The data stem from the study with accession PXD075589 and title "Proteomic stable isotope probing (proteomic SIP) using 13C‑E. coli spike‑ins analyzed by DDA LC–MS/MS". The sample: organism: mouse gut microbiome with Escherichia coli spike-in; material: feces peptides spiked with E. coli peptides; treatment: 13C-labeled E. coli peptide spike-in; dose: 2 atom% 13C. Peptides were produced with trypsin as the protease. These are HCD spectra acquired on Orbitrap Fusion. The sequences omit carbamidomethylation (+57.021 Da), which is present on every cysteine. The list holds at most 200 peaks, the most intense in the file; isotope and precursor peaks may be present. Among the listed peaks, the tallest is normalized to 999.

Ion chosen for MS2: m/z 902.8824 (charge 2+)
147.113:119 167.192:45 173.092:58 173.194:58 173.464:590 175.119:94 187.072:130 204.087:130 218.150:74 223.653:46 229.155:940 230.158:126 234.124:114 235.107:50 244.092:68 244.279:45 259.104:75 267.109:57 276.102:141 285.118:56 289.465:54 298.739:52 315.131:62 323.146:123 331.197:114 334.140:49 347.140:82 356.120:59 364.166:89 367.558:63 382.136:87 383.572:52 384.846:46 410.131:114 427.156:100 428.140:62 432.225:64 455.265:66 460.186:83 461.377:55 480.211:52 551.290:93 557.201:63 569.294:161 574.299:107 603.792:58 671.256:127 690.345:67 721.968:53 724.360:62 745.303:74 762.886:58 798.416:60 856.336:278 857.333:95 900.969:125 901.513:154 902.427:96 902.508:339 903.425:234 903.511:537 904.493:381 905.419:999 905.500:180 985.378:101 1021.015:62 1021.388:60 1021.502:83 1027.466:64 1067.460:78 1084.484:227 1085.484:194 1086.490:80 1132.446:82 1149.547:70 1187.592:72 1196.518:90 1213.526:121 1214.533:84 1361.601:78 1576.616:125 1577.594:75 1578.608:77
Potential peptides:
1. ADGSNFEGQCSTHGQPL: 90%
Theoretical neutral mass: 1803.7482 Da
Explained intensity: 26%
Precursor neutral mass: 1803.750 Da
Assignments: 229.155 y2, 551.290 y5, 1027.466 y9, 1084.484 y10, 1213.526 y11, 187.072 b2, 244.092 b3, 1576.616 b15, 1067.460 y10-17, 427.156 b5-18, 428.140 b5-17, 259.104 int GSN, 315.131 int EGQ, 323.146 int HGQ, 334.140 int FEG, 230.158 y2 iso1, 1085.484 y10 iso1, 1086.490 y10 iso2, 1214.533 y11 iso1